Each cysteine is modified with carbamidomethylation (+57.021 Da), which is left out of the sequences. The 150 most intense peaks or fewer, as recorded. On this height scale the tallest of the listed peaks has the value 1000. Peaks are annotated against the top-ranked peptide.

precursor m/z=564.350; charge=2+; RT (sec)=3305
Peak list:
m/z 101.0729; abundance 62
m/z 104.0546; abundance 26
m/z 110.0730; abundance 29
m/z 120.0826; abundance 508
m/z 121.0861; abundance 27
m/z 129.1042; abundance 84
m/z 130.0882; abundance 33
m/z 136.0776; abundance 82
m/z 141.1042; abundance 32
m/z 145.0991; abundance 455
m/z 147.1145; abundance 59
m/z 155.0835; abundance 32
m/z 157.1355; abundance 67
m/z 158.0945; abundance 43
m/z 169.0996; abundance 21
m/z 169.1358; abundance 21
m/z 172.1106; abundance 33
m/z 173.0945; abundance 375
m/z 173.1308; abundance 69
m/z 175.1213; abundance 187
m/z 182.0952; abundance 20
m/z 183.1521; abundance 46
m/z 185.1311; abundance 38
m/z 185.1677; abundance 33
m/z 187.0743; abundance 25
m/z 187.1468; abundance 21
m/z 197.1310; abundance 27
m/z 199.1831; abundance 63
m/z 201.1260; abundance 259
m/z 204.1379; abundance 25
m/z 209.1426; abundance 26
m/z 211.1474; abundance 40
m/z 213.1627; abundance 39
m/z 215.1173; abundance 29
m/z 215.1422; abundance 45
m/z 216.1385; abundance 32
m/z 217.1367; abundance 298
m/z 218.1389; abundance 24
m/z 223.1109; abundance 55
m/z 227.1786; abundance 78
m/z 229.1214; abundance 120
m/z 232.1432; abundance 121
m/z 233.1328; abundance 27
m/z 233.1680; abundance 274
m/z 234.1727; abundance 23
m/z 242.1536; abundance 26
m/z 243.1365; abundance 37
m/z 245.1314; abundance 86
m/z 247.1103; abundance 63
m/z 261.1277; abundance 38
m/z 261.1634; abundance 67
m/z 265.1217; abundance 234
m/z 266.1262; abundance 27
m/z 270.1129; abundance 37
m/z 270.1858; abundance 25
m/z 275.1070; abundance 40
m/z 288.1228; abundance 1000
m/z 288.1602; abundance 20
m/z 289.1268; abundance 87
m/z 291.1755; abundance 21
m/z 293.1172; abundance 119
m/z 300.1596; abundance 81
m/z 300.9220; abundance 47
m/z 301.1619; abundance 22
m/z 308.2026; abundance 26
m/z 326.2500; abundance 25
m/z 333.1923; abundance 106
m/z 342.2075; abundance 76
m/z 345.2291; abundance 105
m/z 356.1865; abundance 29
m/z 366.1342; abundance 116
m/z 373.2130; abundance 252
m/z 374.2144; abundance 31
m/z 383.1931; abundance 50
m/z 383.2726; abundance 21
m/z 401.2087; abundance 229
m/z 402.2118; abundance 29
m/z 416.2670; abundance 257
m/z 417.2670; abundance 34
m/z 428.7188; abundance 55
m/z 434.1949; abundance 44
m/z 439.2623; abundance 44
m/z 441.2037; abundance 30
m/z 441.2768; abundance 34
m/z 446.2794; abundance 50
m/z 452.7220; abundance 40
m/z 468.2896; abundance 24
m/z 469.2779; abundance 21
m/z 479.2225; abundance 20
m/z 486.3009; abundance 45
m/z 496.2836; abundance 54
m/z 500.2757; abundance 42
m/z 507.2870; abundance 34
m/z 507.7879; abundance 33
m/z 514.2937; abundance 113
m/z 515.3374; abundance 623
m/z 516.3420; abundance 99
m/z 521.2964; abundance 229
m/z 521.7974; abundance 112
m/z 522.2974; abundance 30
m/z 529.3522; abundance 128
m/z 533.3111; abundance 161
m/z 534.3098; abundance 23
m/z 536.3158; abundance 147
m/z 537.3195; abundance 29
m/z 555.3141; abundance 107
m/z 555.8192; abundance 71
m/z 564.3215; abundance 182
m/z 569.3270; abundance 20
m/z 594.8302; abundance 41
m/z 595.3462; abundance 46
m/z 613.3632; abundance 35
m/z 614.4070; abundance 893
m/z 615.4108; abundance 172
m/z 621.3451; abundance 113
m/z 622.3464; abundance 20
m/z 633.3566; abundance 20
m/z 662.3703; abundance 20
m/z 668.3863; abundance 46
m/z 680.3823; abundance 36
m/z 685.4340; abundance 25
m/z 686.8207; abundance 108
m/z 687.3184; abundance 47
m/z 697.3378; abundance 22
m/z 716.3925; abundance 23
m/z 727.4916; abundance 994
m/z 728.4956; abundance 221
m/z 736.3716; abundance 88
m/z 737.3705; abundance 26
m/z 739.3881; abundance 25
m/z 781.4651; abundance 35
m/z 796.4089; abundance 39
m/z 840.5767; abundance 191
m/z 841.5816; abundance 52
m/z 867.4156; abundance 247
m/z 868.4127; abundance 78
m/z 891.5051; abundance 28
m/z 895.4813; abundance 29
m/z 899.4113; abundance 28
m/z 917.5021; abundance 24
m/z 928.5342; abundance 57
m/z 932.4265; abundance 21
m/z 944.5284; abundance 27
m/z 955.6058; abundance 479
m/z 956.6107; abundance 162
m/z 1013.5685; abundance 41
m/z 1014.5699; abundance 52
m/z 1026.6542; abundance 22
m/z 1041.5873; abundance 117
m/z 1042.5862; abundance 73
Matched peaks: 175.1213 = y1 +R, 232.1432 = y2 +G, 345.2291 = y3 +I, 416.2670 = y4 +A, 515.3374 = y5 +V, 614.4070 = y6 +V, 727.4916 = y7 +L, 840.5767 = y8 +I, 955.6058 = y9 +D, 173.0945 = b2 +TA, 288.1228 = b3 +D, 401.2087 = b4 +I, 514.2937 = b5 +L, 613.3632 = b6 +V, 158.0945 = y1-17, 215.1173 = y2-17, 155.0835 = b2-18, 270.1129 = b3-18, 383.1931 = b4-18, 496.2836 = b5-18, 145.0991 = a2, 373.2130 = a4, 486.3009 = a5, 157.1355 = int. AI-28, 185.1311 = int. AI, 185.1677 = int. LV-28, 187.0743 = int. AD, 199.1831 = int. IL-28, 201.1260 = int. DI-28, 213.1627 = int. LV, 227.1786 = int. IL, 229.1214 = int. DI, 242.1536 = int. AIG, 270.1858 = int. VVA, 300.1596 = int. ADI, 326.2500 = int. ILV, 342.2075 = int. DIL, 383.2726 = int. LVVA, 441.2768 = int. DILV, 289.1268 = b3 isotope, 301.1619 = int. ADI isotope, 374.2144 = a4 isotope, 402.2118 = b4 isotope, 417.2670 = y4 isotope, 516.3420 = y5 isotope, 615.4108 = y6 isotope, 728.4956 = y7 isotope, 841.5816 = y8 isotope, 956.6107 = y9 isotope
Proposed peptide: TADILVVAIGR, 99%
Modifications: none; Theoretical neutral mass: 1126.6710 Da; Bonds covered: 9 of 10; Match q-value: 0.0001; Source protein: Bifunctional protein FolD (folD, A0AAW9JXU3); Taxon: Carnobacterium maltaromaticum; Observed mass: 1126.685 Da; Stretches of unproven order: T1-A2

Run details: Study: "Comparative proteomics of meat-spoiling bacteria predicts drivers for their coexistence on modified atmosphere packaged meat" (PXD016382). The sample: material: bacterial cells; medium: meat simulation medium; time: exponential growth phase. The protein sample was treated with trypsin for digestion. Acquisition details: instrument Q Exactive HF-X, fragmentation HCD.